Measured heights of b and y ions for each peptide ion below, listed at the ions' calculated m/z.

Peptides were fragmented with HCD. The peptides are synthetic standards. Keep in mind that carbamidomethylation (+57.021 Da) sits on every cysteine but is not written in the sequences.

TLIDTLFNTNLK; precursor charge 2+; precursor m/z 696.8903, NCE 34
147.113:20 (y1) / 215.139:100 (b2) / 260.197:12 (y2) / 328.223:5 (b3) / 374.240:9 (y3) /
443.250:10 (b4) / 475.287:14 (y4) / 544.298:4 (b5) / 589.330:24 (y5) / 736.399:51 (y6) /
849.483:22 (y7) / 950.531:24 (y8) / 1065.557:54 (y9) / 1178.642:24 (y10)

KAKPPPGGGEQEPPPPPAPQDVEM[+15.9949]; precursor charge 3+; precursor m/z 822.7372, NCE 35
166.053:100 (y1) / 200.139:8 (b2) / 295.096:30 (y2) / 328.234:12 (b3) / 425.287:5 (b4) /
460.253:14 (b10^2) / 522.340:5 (b5) / 524.283:2 (b11^2) / 588.804:8 (b12^2) / 619.393:3 (b6) /
637.330:13 (b13^2) / 685.857:21 (b14^2) / 782.910:14 (b16^2) / 831.436:5 (b17^2) / 866.954:37 (b18^2) /
919.500:4 (b10) / 999.445:3 (y9) / 1037.024:7 (b21^2) / 1047.558:4 (b11) / 1086.558:3 (b22^2) /
1176.601:28 (b12) / 1273.654:5 (b13) / 1370.706:3 (b14) / 1467.759:3 (b15)

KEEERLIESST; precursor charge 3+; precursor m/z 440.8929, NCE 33
120.066:100 (y1) / 207.098:9 (y2) / 258.145:4 (b2) / 336.669:11 (b5^2) / 393.211:14 (b6^2) /
449.753:28 (b7^2) / 514.275:26 (b8^2) / 516.230:1 (b4) / 532.267:1 (y9^2) / 557.791:17 (b9^2) /
601.307:3 (b10^2) / 672.331:3 (b5) / 785.415:4 (b6) / 898.499:4 (b7) / 1027.542:5 (b8) /
1114.574:2 (b9)

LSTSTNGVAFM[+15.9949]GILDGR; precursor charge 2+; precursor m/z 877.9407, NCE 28
175.119:3 (y1) / 201.123:5 (b2) / 232.140:28 (y2) / 302.171:2 (b3) / 347.167:18 (y3) /
389.203:2 (b4) / 460.251:29 (y4) / 490.251:1 (b5) / 573.336:4 (y5) / 604.294:3 (b6) /
630.357:25 (y6) / 633.319:1 (y12^2) / 661.315:3 (b7) / 683.843:3 (y13^2) / 727.359:2 (y14^2) /
760.384:9 (b8) / 777.392:22 (y7) / 777.883:6 (y15^2) / 821.399:1 (y16^2) / 831.421:2 (b9) /
924.461:43 (y8) / 978.489:2 (b10) / 995.498:100 (y9) / 1094.566:13 (y10) / 1125.525:1 (b11) /
1151.588:31 (y11) / 1265.631:23 (y12) / 1295.630:1 (b13) / 1366.678:11 (y13) / 1453.710:6 (y14) /
1554.758:1 (y15)

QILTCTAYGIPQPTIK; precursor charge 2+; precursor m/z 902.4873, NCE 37
147.113:9 (y1) / 242.150:26 (b2) / 260.197:13 (y2) / 355.234:9 (b3) / 361.245:4 (y3) /
456.282:3 (b4) / 458.297:100 (y4) / 586.356:2 (y5) / 683.409:75 (y6) / 788.397:1 (b7) /
796.493:3 (y7) / 853.514:8 (y8) / 1016.578:7 (y9) / 1087.615:6 (y10) / 1188.662:4 (y11) /
1348.693:2 (y12) / 1449.741:2 (y13)

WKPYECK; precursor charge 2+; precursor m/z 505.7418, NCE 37
147.113:8 (y1) / 307.143:67 (y2) / 315.182:5 (b2) / 348.655:7 (y5^2) / 412.702:2 (y6^2) /
436.186:24 (y3) / 599.249:24 (y4) / 696.302:100 (y5) / 824.397:5 (y6)

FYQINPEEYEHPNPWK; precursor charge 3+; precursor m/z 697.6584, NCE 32
147.113:15 (y1) / 311.139:31 (b2) / 333.192:9 (y2) / 389.703:2 (y6^2) / 430.245:40 (y3) /
439.198:34 (b3) / 454.225:2 (y7^2) / 535.756:3 (y8^2) / 544.288:8 (y4) / 552.282:2 (b4) /
600.278:5 (y9^2) / 641.341:63 (y5) / 664.799:6 (y10^2) / 666.325:2 (b5) / 713.325:100 (y11^2) /
770.347:32 (y12^2) / 778.399:21 (y6) / 826.889:6 (y13^2) / 890.918:4 (y14^2) / 907.442:16 (y7) /
1070.505:19 (y8) / 1199.548:17 (y9) / 1328.591:10 (y10) / 1425.643:30 (y11) / 1539.686:10 (y12)

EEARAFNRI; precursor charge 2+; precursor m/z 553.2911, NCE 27
132.102:2 (y1) / 259.092:4 (b2) / 402.246:2 (y3) / 424.248:100 (y7^2) / 486.231:5 (b4) /
487.744:29 (b8^2) / 488.770:24 (y8^2) / 549.314:6 (y4) / 557.268:2 (b5) / 620.352:12 (y5) /
818.379:3 (b7)